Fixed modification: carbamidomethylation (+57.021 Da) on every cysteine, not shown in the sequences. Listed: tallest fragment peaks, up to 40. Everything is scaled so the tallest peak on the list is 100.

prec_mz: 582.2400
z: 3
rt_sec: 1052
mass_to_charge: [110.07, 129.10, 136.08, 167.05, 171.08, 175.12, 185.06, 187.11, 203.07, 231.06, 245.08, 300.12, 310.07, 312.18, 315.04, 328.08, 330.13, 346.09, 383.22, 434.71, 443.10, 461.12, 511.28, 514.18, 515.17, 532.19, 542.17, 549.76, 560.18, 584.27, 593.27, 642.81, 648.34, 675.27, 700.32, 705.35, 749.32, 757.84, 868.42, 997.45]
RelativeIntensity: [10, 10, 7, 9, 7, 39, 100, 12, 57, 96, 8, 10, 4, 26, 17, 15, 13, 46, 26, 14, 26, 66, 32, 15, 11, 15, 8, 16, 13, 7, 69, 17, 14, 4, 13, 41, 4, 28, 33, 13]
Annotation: 175.12 -> y1, 312.18 -> y2, 383.22 -> y3, 511.28 -> y4, 648.34 -> y5, 705.35 -> y6, 868.42 -> y7, 434.71 -> y7^2, 997.45 -> y8, 549.76 -> y9^2, 593.27 -> y10^2, 642.81 -> y11^2, 700.32 -> y12^2, 757.84 -> y13^2, 231.06 -> b2, 346.09 -> b3, 461.12 -> b4, 560.18 -> b5, 584.27 -> y10-H2O^2, 749.32 -> y13-NH3^2, 328.08 -> b3-H2O, 443.10 -> b4-H2O, 542.17 -> b5-H2O, 203.07 -> a2, 532.19 -> a5, 187.11 -> int VS, 330.13 -> int DDV, 110.07 -> Imm-H, 136.08 -> Imm-Y
ID: DDDDVSTEYGHQAHR, probability 90%
PTMs: none; Molecular formula: C70H101N23O30; Calculated monoisotopic mass: 1743.7085 Da; Error: -5.9 ppm; Explained intensity: 80%; Source protein: Sarcoplasmic reticulum histidine-rich calcium-binding protein (HRC, P23327); Position in protein: 306-320; Protein's organism: Homo sapiens; Neutral mass: 1743.698 Da

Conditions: Species sampled: Homo sapiens. The fragments were produced by HCD.